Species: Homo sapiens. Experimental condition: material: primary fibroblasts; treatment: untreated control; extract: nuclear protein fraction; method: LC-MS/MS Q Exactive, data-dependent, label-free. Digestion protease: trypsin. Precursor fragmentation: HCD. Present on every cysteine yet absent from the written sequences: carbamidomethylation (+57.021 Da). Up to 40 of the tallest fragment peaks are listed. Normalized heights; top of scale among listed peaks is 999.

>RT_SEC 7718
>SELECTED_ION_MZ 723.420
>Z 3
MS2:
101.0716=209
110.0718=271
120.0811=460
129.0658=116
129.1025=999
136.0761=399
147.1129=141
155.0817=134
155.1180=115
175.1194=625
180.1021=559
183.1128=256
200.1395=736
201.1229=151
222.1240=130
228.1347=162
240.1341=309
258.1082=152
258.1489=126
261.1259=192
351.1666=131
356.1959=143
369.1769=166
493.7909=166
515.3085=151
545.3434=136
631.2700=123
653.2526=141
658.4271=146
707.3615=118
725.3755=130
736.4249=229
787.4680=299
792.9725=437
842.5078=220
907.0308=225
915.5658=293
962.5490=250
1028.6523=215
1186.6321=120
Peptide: NLQEVLGEEKLKEILKER - strong
PTMs: none
Chemical formula: C95H166N26O31
Explained intensity: 44%
Protein: Tyrosine--tRNA ligase, cytoplasmic (YARS1, P54577)
Organism: Homo sapiens
Peak annotations:
Imm-Q 101.0716
y1 175.1194
a2 200.1395
b2 228.1347
int(QE) 258.1082
b3 356.1959
y4 545.3434
y5 658.4271
y12++ 736.4249
y6 787.4680
y13++ 792.9725
y14++ 842.5078
y15++ 907.0308
y7 915.5658
y16-NH3++ 962.5490
y8 1028.6523